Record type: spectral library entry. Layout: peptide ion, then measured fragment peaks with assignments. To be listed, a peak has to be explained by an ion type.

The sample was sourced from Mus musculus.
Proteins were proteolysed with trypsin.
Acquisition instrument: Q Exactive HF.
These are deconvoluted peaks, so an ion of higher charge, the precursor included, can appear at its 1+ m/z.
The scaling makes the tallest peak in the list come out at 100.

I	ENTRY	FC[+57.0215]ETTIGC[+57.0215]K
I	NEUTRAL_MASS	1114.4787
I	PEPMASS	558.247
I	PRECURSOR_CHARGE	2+
MZ	RA	Annotation
84.044	7.1	immonium E-H2O
84.081	22.9	immonium K-NH3
86.096	19.2	immonium L/I
102.055	4.6	immonium E
120.080	100.0	immonium F
129.102	84.1	y1-H2O
130.086	9.3	y1-NH3
133.043	9.3	immonium C(cam)
147.112	14.7	y1
280.110	5.1	a2
307.143	10.0	y2
308.105	11.2	b2
364.164	23.1	y3
475.709	3.9	y8-H2O++
477.247	6.8	y4
578.295	8.0	y5
679.341	16.8	y6
790.374	3.6	y7-H2O
808.378	15.7	y7
968.407	4.1	y8
Assignment confidence: secure

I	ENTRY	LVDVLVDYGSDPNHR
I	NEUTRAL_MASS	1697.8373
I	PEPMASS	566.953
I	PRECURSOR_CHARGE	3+
MZ	RA	Annotation
136.076	60.6	immonium Y
175.119	32.2	y1
185.165	75.0	a2
213.159	29.3	b2
328.186	57.5	b3
523.274	100.0	y4
782.350	15.1	y7
945.419	25.7	y8
1060.439	22.7	y9
1159.512	18.0	y10
Assignment confidence: secure

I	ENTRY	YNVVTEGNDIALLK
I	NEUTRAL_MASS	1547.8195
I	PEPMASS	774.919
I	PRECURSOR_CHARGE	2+
MZ	RA	Annotation
129.101	3.8	y1-H2O
130.086	5.1	y1-NH3
136.076	38.7	immonium Y
147.112	5.5	y1
185.128	3.3	int. IA
186.123	4.4	int. NV-CO
201.123	3.5	int. VT
214.118	3.7	int. NV
250.117	5.5	a2
260.196	6.8	y2
261.087	12.4	b2-NH3
278.113	100.0	b2
313.188	2.1	int. NVV
349.188	2.8	a3
373.281	3.8	y3
377.181	28.5	b3
444.317	9.1	y4
557.403	6.1	y5
559.283	5.1	b5-H2O
843.491	10.2	y8
972.531	9.7	y9
1073.583	20.5	y10
1172.659	10.1	y11
Assignment confidence: secure

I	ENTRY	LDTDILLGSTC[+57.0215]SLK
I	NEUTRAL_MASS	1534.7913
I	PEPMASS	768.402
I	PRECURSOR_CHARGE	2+
MZ	RA	Annotation
129.102	7.5	y1-H2O
130.086	5.5	y1-NH3
133.043	6.3	immonium C(cam)
147.113	12.3	y1
189.086	4.2	int. ST
199.070	6.4	int. DT-H2O
199.180	15.4	int. IL-CO
201.123	25.8	a2
211.106	4.6	b2-H2O
217.081	18.3	int. DT
227.174	18.5	int. IL
229.117	50.6	b2
248.069	4.0	int. C[+57.0215]S
260.197	5.5	y2
312.154	8.6	b3-H2O
314.096	12.8	int. DTD-H2O
330.165	27.5	b3
332.106	21.4	int. DTD
342.201	17.0	int. DIL
347.227	12.1	y3
417.194	8.0	a4
427.181	20.3	b4-H2O
443.248	7.3	int. TDIL
445.191	53.1	b4
507.257	15.5	y4
530.279	14.2	a5
540.262	8.8	b5-H2O
558.276	31.3	b5
671.356	6.4	b6
695.341	14.0	y6
752.359	100.0	y7
847.423	4.7	y8-H2O
865.441	56.0	y8
978.523	59.4	y9
1091.600	9.4	y10
1206.629	4.6	y11
Assignment confidence: secure

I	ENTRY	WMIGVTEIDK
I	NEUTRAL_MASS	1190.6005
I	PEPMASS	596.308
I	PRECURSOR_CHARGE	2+
MZ	RA	Annotation
84.044	12.6	immonium E-H2O
84.081	17.4	immonium K-NH3
86.096	100.0	immonium L/I
102.055	7.3	immonium E
129.102	28.5	y1-H2O
130.086	8.9	y1-NH3
147.113	18.0	y1
159.091	69.8	immonium W
262.138	15.9	y2
290.131	53.6	a2
318.126	26.9	b2
375.223	11.8	y3
387.186	13.4	int. GVTE
605.311	11.1	y5
761.402	30.4	y7
Assignment confidence: secure

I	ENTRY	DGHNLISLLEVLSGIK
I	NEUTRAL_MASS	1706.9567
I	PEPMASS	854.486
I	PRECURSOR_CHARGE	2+
MZ	RA	Annotation
129.101	27.6	y1-H2O
292.101	27.2	b3-H2O
310.114	87.5	b3
404.250	49.2	y4
424.157	81.8	b4
509.249	34.1	a5
517.336	35.6	y5
519.234	23.1	b5-H2O
537.243	95.5	b5
616.398	33.4	y6
650.325	29.2	b6
858.541	27.4	y8
1058.636	91.8	y10
1171.728	100.0	y11
Assignment confidence: secure